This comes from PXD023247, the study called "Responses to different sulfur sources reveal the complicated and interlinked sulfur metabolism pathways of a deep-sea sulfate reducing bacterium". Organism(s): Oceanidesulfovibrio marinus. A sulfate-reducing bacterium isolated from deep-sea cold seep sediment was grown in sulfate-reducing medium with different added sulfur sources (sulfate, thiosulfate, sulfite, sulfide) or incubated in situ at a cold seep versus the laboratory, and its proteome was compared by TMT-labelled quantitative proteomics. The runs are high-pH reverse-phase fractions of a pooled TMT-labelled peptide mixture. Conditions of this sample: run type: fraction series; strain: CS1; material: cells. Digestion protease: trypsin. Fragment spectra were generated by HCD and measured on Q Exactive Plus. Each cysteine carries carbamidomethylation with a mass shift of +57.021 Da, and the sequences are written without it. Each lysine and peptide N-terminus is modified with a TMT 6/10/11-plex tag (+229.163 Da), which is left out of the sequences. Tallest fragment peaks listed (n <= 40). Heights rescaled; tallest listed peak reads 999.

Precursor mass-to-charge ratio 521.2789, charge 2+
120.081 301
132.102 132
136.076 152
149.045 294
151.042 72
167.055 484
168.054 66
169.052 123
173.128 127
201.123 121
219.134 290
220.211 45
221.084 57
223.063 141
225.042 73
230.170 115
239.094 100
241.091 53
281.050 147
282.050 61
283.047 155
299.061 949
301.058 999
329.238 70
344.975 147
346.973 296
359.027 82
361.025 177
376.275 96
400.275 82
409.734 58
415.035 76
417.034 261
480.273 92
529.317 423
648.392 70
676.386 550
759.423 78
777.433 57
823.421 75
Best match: VAEFM[+15.9949]SL
Posterior probability: 0.99
Calculated mass: 1040.5415 Da
Share of listed intensity explained: 30%
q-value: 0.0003
Annotation: y1 at 132.102; y2 at 219.134; b1 at 329.238; b2 at 400.275; b3 at 529.317; b4 at 676.386; b5 at 823.421; y2-H2O at 201.123; b5-CH4SO at 759.423; a4 at 648.392; Imm-F at 120.081; intact tag at 230.170